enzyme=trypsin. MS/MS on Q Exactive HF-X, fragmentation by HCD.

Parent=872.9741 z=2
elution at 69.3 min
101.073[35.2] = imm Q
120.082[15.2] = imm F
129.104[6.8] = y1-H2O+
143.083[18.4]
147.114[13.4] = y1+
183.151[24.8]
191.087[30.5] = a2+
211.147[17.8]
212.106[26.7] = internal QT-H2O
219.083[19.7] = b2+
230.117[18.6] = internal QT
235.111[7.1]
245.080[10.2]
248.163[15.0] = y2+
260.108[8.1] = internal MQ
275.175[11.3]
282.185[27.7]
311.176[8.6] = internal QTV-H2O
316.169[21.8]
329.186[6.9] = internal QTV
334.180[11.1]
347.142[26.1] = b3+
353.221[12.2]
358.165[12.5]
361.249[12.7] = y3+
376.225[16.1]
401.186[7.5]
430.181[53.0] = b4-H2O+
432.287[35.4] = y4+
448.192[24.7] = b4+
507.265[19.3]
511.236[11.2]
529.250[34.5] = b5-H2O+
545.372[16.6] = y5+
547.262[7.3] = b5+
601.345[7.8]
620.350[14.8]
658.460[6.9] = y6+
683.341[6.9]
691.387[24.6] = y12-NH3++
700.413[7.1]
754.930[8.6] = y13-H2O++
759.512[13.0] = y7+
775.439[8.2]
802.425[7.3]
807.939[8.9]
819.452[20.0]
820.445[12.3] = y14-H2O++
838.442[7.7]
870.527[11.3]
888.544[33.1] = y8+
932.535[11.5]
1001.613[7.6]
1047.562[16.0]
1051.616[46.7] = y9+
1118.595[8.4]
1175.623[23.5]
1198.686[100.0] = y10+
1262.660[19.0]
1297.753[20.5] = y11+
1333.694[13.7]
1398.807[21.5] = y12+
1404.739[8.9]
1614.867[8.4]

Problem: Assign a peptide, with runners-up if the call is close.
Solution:
1. SMQTVFYETLIALTK, 0.99
Probable second peptide in the scan: FSVLTAVGLLPIAASGADIQALMTGAK (3+, m/z 872.50): b2+ 235.111, y3+ 275.175, b3+ 334.180, y4+ 376.225, y5+ 507.265, y6+ 620.350, b8+ 775.439, y8+ 819.452, y9+ 932.535, b10+ 1001.613, y10+ 1047.562, y11+ 1118.595, y12+ 1175.623, y13+ 1262.660, y14+ 1333.694, y15+ 1404.739, y17+ 1614.867